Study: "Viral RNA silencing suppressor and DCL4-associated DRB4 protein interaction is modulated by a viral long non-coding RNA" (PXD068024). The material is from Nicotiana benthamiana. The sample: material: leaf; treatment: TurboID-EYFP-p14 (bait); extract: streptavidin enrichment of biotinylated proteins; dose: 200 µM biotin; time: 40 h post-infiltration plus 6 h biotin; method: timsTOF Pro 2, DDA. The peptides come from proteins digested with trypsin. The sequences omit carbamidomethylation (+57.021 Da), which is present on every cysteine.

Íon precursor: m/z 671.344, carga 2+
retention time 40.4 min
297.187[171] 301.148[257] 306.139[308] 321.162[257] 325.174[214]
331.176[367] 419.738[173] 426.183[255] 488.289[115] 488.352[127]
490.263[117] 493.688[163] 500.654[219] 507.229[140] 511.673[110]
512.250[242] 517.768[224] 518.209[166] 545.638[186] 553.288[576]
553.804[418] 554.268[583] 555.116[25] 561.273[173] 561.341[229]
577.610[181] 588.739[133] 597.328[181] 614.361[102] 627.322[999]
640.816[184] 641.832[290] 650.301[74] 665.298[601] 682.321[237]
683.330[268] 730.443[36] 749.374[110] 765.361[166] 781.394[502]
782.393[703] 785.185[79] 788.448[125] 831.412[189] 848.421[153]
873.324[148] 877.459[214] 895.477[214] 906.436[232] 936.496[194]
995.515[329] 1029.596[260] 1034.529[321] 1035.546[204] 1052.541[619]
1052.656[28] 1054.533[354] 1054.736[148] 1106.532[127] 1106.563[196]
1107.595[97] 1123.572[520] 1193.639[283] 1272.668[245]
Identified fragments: y4 = 554.268, y5 = 682.321, y6 = 781.394, y8 = 995.515, y9 = 1052.541, y10 = 1123.572, y5-NH3 = 665.298, y7-NH3 = 877.459, y9-H2O = 1034.529, y9-H2O^2 = 517.768, y10-NH3 = 1106.563, y10-H2O^2 = 553.288, y11-NH3^2 = 627.322, int(LVQF) = 488.289
Peptide call: AFAGTLVQFMEK [high]
PTMs: none; Share of listed intensity explained: 38%; Bond coverage: 6 of 11; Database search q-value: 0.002; Measured neutral mass: 1340.673 Da